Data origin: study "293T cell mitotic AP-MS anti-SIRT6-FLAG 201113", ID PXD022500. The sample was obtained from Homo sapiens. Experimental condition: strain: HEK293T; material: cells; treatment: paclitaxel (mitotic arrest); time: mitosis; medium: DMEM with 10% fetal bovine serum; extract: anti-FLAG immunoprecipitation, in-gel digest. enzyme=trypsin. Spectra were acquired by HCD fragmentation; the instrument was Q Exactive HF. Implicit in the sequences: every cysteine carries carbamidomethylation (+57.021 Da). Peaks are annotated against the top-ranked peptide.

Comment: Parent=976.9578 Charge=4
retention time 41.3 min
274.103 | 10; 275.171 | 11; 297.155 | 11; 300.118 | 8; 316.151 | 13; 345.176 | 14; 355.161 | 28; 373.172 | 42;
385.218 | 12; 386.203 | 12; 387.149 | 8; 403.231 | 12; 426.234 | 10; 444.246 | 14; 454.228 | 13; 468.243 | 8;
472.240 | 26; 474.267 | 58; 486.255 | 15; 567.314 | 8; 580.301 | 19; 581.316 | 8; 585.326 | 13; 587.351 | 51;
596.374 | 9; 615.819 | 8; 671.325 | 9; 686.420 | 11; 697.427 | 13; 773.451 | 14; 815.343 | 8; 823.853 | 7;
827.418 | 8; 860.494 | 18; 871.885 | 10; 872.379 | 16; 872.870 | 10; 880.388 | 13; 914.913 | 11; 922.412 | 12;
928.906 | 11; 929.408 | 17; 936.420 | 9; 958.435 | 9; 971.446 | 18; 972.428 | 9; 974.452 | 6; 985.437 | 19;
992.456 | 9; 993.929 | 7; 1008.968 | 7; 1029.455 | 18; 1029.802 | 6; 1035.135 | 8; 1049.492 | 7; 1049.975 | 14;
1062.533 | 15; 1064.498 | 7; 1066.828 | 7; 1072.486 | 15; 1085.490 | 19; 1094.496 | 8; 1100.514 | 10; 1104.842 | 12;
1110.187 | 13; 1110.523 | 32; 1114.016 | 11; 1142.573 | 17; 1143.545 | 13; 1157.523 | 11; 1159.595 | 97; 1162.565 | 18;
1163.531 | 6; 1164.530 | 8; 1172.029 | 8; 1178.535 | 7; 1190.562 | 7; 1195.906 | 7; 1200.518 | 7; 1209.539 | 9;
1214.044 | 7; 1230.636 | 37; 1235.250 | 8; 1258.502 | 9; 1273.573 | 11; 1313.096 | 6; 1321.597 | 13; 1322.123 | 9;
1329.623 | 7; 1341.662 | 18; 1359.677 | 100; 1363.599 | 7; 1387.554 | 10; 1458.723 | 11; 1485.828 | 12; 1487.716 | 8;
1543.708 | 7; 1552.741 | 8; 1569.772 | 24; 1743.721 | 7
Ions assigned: none made
Call: none found
Precursor neutral mass: 3903.802 Da